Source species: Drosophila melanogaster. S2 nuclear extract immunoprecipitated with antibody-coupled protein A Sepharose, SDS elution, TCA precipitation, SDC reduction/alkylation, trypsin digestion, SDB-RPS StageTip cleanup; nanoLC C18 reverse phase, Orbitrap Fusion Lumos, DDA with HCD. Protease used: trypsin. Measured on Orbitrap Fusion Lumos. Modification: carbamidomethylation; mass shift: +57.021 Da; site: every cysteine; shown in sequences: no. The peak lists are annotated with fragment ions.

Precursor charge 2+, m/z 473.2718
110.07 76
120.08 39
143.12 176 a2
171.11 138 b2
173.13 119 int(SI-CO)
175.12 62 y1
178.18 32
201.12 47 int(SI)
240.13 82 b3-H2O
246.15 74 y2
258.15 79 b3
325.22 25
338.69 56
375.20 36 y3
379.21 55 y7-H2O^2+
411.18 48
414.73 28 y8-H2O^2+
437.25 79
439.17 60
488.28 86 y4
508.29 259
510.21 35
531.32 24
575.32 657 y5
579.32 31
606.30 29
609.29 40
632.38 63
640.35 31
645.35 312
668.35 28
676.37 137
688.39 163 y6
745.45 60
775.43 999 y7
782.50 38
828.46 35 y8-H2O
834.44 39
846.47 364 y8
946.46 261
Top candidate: VASISLEAR 99%
Mods: none
Mass error: -0.1 ppm
Explained intensity: 64%
Cleavages seen: 8 of 8
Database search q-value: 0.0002
Residues the ladder does not order: none